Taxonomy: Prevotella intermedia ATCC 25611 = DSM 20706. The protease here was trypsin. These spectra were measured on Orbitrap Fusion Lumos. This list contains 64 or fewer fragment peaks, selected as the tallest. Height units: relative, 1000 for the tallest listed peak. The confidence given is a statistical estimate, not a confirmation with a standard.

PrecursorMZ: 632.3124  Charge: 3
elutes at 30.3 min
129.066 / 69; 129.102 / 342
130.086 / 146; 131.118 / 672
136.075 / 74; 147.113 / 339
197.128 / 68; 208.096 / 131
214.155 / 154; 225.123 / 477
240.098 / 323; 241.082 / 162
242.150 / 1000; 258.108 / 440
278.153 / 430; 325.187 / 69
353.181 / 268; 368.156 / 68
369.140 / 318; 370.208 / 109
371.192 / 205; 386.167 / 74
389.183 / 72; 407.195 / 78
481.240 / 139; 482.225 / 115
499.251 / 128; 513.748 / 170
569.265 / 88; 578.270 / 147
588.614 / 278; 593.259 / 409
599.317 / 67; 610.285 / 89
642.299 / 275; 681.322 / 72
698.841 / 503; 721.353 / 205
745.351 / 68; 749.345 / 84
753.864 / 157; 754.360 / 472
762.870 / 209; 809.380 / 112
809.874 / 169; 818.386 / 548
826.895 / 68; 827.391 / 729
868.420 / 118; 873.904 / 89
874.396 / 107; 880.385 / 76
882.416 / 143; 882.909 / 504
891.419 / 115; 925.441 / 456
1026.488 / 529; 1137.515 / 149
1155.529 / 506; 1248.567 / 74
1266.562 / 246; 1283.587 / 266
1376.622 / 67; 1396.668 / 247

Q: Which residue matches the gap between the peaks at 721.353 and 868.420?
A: The observed gap, 147.067, agrees with the residue mass of phenylalanine (F), 147.068.

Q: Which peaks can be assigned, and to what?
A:
  147.11 y1
  278.15 y2
  407.20 y3
  593.26 y5
  721.35 y6
  868.42 y7
  925.44 y8
  1026.49 y9
  513.75 y9++
  1155.53 y10
  578.27 y10++
  1283.59 y11
  642.30 y11++
  1396.67 y12
  698.84 y12++
  762.87 y13++
  827.39 y14++
  891.42 y15++
  242.15 b2
  371.19 b3
  499.25 b4
  129.10 y1-H2O
  130.09 y1-NH3
  389.18 y3-H2O
  1137.52 y10-H2O
  569.27 y10-H2O++
  1266.56 y11-NH3
  753.86 y13-H2O++
  754.36 y13-NH3++
  818.39 y14-H2O++
  882.42 y15-H2O++
  882.91 y15-NH3++
  225.12 b2-NH3
  353.18 b3-H2O
  481.24 b4-H2O
  482.23 b4-NH3
  214.16 a2
  258.11 int. QQ(deam)
  370.21 int. QLQ
  386.17 int. QQ(deam)Q

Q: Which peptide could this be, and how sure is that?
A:
1. LQQ(deam)QLQETGFKGEEMK | 95%

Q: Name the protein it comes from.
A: Phosphonate ABC transporter phosphate-binding periplasmic component (CTI18_05415, A0A1P8JM30), residues 105 to 120; the same sequence is also encoded elsewhere (other genes: 5).

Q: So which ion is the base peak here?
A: m/z: 242.150 | Ion: b2 | Description: the first 2 residues (LQ), charge 1+

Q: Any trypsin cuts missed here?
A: 1: after K11.

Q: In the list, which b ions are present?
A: b2, b3 and b4.